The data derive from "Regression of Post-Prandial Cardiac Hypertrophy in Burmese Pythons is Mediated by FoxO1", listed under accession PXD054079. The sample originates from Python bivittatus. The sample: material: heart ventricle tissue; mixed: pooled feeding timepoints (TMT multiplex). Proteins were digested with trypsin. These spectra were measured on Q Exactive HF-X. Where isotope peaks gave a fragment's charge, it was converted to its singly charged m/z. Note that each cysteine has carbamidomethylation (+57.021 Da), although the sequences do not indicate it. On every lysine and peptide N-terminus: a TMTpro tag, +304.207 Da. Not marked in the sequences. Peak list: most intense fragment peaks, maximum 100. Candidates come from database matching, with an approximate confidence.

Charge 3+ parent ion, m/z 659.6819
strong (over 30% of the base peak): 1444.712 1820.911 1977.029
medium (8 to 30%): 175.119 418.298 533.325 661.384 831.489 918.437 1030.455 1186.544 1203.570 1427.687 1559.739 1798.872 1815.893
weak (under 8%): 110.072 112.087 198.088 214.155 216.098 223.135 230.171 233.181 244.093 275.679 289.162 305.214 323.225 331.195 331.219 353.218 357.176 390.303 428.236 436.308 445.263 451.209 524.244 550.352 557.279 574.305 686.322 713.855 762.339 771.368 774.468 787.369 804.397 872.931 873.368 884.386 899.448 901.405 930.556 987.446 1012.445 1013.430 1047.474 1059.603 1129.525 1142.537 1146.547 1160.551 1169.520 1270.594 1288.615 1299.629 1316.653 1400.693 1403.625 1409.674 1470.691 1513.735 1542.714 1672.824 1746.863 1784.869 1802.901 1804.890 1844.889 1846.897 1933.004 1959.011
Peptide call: LN[+0.9840]QIGVENTEENRR (near certain)
Monoisotopic mass: 1976.0248 Da; Error: -0.5 ppm; Explained intensity: 73%; Backbone bonds with an ion: 12 of 13; Protein: Fructose-bisphosphate aldolase (ALDOC, A0A9F2RCU9); Location: 53-66; Organism: Python bivittatus; Measured neutral mass: 1976.024 Da; Residues the ladder does not order: T9-E10
What each peak is:
- 175.119: y1+
- 331.219: y2+
- 445.263: y3+
- 223.135: y3++
- 574.305: y4+
- 804.397: y6+
- 918.437: y7+
- 1047.474: y8+
- 524.244: y8++
- 1146.547: y9+
- 1203.570: y10+
- 1316.653: y11+
- 1444.712: y12+
- 1559.739: y13+
- 418.298: b1+
- 533.325: b2+
- 661.384: b3+
- 774.468: b4+
- 831.489: b5+
- 930.556: b6+
- 1059.603: b7+
- 428.236: y3-NH3+
- 557.279: y4-NH3+
- 686.322: y5-NH3+
- 787.369: y6-NH3+
- 901.405: y7-NH3+
- 451.209: y7-NH3++
- 1030.455: y8-NH3+
- 1129.525: y9-NH3+
- 1186.544: y10-NH3+
- 1299.629: y11-NH3+
- 1427.687: y12-NH3+
- 713.855: y12-H2O++
- 1542.714: y13-NH3+
- 771.368: y13-H2O++
- 390.303: a1+
- 1977.029: precursor+
- 198.088: int. NT-H2O
- 216.098: int. NT
- 244.093: int. N[+0.9840]Q
- 357.176: int. N[+0.9840]QI
- 112.087: immonium R-NH3
- 305.214: tag ion